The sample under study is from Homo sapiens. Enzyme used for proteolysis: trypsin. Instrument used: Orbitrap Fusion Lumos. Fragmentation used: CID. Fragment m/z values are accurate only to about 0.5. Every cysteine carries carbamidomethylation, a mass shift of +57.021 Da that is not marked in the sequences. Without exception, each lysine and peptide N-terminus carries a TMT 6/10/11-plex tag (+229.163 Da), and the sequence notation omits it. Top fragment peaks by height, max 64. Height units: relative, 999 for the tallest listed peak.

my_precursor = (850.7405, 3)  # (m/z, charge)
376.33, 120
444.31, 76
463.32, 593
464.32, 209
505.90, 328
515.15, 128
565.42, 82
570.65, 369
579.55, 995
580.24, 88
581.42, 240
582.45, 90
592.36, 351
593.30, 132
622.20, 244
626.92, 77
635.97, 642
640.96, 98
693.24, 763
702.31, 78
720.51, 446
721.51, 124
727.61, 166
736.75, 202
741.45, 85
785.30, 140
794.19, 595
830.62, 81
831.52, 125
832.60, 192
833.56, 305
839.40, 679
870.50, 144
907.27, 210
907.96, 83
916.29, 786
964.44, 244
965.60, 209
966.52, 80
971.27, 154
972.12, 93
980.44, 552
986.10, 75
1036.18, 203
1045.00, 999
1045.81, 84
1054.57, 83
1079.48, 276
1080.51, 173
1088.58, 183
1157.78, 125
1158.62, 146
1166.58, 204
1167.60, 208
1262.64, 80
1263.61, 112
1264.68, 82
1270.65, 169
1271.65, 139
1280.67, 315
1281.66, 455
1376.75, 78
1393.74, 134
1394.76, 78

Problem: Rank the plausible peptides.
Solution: TLHCEGTEINSDDEQESK
Certainty: 0.99

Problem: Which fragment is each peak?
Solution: 376.33 (y1), 463.32 (y2), 592.36 (y3), 720.51 (y4), 964.44 (y6), 1079.48 (y7), 1166.58 (y8), 1280.67 (y9), 640.96 (y9(2+)), 1393.74 (y10), 444.31 (b2), 581.42 (b3), 741.45 (b4), 870.50 (b5), 579.55 (b8(2+)), 1270.65 (b9), 635.97 (b9(2+)), 693.24 (b10(2+)), 736.75 (b11(2+)), 794.19 (b12(2+)), 916.29 (b14(2+)), 1262.64 (y9-H2O), 1263.61 (y9-NH3), 1376.75 (y10-NH3), 626.92 (b9-H2O(2+)), 727.61 (b11-H2O(2+)), 582.45 (b3 13C), 593.30 (y3 13C), 721.51 (y4 13C), 1080.51 (y7 13C), 1264.68 (y9-NH3 13C), 1271.65 (b9 13C), 1394.76 (y10 13C)